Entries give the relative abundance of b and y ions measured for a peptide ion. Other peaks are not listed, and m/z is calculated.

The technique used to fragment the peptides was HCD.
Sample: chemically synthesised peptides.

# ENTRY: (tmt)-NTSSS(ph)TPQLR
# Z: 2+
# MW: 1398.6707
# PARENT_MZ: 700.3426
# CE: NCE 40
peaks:
175.119 (100) = y1
288.203 (13) = y2
344.213 (38) = b1
416.262 (4) = y3
445.261 (23) = b2
513.314 (52) = y4
532.293 (33) = b3
614.362 (35) = y5
619.325 (16) = b4

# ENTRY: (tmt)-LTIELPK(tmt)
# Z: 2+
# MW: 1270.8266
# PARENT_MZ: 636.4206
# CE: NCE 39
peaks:
343.254 (38) = b1
376.276 (13) = y1
444.302 (27) = b2
473.328 (100) = y2
557.386 (14) = b3
586.413 (24) = y3
686.429 (54) = b4
715.455 (18) = y4
799.513 (31) = b5
828.539 (8) = y5
896.565 (1) = b6
929.587 (17) = y6

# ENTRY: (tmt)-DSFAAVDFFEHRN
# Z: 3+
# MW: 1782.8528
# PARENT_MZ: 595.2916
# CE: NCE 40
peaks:
213.614 (4) = y3++
278.135 (1) = y4++
289.162 (9) = y2
345.197 (11) = b1
351.670 (5) = y5++
425.204 (3) = y6++
426.221 (40) = y3
432.229 (30) = b2
482.717 (1) = y7++
555.263 (22) = y4
579.298 (66) = b3
650.335 (100) = b4
702.332 (21) = y5
721.372 (66) = b5
820.440 (4) = b6
849.400 (13) = y6
935.467 (17) = b7
964.427 (14) = y7
1063.496 (2) = y8